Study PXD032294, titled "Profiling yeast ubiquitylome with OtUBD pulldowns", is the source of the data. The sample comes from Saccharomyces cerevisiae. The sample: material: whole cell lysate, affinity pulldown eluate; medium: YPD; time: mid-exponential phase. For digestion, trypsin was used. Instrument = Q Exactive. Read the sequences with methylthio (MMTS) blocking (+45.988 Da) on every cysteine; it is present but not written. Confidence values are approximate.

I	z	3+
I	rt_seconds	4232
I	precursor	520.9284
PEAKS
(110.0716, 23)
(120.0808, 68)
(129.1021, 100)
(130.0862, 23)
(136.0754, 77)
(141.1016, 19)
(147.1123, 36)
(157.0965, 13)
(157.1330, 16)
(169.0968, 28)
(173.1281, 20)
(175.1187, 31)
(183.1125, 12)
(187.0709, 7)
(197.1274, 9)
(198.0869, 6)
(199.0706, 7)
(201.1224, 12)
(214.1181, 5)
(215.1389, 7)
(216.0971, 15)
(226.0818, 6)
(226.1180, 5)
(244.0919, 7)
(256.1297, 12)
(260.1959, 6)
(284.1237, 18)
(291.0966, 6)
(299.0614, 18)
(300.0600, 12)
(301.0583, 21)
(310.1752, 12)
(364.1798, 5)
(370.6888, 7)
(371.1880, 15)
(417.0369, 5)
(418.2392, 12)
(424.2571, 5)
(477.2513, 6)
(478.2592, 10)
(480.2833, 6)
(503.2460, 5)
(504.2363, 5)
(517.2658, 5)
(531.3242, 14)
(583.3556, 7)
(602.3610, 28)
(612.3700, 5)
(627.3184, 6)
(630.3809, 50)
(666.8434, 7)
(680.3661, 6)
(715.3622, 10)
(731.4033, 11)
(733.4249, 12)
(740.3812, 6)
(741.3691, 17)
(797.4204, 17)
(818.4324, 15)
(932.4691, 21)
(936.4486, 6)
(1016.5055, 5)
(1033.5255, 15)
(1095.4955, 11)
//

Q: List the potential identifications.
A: MPADLTNSEALKDR
Reliability: 99%

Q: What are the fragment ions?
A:
175.1187,y1
418.2392,y3
517.2658,y9²⁺
531.3242,y4
602.3610,y5
627.3184,b12-H2O²⁺
666.8434,y12²⁺
715.3622,y13²⁺
731.4033,y6
818.4324,y7
932.4691,y8
1016.5055,y9-NH3
1033.5255,y9

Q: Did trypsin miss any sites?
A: 1 (after K12).